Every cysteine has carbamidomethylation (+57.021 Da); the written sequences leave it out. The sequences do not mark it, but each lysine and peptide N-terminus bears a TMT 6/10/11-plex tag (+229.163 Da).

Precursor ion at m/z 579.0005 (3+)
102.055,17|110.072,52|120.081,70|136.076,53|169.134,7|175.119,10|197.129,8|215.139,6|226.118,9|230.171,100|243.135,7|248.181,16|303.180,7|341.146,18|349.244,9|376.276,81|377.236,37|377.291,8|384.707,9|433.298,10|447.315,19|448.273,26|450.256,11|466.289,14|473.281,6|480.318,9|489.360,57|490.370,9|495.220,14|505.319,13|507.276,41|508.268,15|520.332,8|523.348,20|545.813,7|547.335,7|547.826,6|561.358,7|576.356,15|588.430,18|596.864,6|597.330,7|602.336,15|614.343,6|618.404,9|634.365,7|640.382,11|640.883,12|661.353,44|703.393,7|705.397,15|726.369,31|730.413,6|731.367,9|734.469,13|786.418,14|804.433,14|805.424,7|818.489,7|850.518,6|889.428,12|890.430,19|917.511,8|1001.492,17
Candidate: SEGVTTILEEAK
Confidence: 99%
Mods: only the fixed ones | Formula: C70[13C]8H133N15[15N]2O26 | Monoisotopic mass: 1733.9817 Da | Mass error: -1.2 ppm | Share of listed intensity explained: 27% | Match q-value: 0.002 | Source protein: Protein diaphanous homolog 1 (Diaph1, F1M775) | Species: Rattus norvegicus | Observed mass: 1733.980 Da
Explained peaks:
y1 376.276
y2 447.315
y3 576.356
y4 705.397
y5 818.489
y6++ 466.289
b4 602.336
b6 804.433
b7 917.511
b6-H2O 786.418
Imm-E 102.055
intact tag 230.171

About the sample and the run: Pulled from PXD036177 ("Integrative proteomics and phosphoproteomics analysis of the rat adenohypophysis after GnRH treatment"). Organism of origin: Rattus norvegicus. Adenohypophysis lysed in 8 M urea, reduced, alkylated, trypsin digested, TMT labelled, high-pH reverse-phase fractionated, IMAC phosphopeptide enrichment; EASY-nLC 1200 nanoLC coupled to Q Exactive HF-X, DDA, MaxQuant. Conditions of this sample: material: adenohypophysis; multiplexed conditions: negative control and GnRH (gonadorelin) treated. The digestion used trypsin. Fragmentation by HCD.